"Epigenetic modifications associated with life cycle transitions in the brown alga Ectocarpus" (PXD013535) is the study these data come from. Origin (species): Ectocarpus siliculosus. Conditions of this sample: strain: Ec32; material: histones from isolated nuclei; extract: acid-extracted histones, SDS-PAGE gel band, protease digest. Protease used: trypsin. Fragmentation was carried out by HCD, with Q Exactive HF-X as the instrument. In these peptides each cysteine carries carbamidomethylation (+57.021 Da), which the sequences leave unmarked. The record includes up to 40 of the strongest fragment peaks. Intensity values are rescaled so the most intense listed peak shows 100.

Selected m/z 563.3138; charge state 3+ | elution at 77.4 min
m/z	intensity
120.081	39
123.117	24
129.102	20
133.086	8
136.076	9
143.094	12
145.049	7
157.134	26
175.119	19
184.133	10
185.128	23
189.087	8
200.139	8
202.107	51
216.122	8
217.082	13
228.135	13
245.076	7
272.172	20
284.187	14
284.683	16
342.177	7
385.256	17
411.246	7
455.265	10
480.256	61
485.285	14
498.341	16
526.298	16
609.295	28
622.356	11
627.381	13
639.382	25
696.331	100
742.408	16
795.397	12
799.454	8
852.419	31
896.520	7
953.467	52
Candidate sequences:
  KVLITDEFDELLPR: 0.99
Calculated monoisotopic mass: 1686.9192 Da | Precursor error: +0.2 ppm | Share of listed intensity explained: 22% | Measured neutral mass: 1686.920 Da
Explained peaks: immonium F (120.08) | y10-NH3++ (609.30) | y2 (272.17) | y1 (175.12) | y3 (385.26) | y4 (498.34) | y6 (742.41) | y5 (627.38) | b7 (799.45)